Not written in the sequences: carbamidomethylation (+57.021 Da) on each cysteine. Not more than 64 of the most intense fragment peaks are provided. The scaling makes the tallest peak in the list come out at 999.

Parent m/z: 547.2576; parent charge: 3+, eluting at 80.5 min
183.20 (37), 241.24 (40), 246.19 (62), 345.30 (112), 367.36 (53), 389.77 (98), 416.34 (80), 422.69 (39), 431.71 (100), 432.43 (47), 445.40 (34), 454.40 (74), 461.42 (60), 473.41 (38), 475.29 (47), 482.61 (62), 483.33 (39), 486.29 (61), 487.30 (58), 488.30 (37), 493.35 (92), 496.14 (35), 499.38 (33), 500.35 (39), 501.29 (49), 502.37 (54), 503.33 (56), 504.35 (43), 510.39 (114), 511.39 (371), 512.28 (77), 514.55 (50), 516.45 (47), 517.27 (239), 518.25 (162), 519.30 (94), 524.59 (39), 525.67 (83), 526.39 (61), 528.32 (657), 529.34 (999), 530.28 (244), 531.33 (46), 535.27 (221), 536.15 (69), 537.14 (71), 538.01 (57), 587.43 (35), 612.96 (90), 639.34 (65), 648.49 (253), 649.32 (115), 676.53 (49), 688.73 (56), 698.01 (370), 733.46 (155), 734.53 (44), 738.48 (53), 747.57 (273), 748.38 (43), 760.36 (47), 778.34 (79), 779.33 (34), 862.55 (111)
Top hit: EM(+15.99)SGDLEEGM(+15.99)LAVVK, 99%
PTMs: oxidation on M2 and oxidation on M10 | Bond coverage: 7 of 14 | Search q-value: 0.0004 | From protein: Annexin A11 (ANXA11, P50995) | Residues: 413-427 | Residues the ladder does not order: E1-E7, V14-K15
Annotation:
246.19,y2
345.30,y3
416.34,y4
529.34,y5
676.53,y6
733.46,y7
367.36,y7(2+)
862.55,y8
431.71,y8(2+)
778.34,b7
389.77,b7(2+)
612.96,b11(2+)
648.49,b12(2+)
698.01,b13(2+)
511.39,y5-H2O
760.36,b7-H2O
747.57,b14(2+) or y14-NH3(2+)
512.28,y5-H2O+i
530.28,y5+i
734.53,y7+i
779.33,b7+i

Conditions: The sample was taken from Homo sapiens. Sample details: material: carotid atherosclerotic plaque tissue; clinical group: carotid atherosclerosis; method: SDS-PAGE in-gel tryptic digest, label-free LC-MS/MS; fraction: gel band 10. Enzyme: trypsin. Fragmentation was carried out by CID. Expect fragment mass errors of up to 0.5 m/z.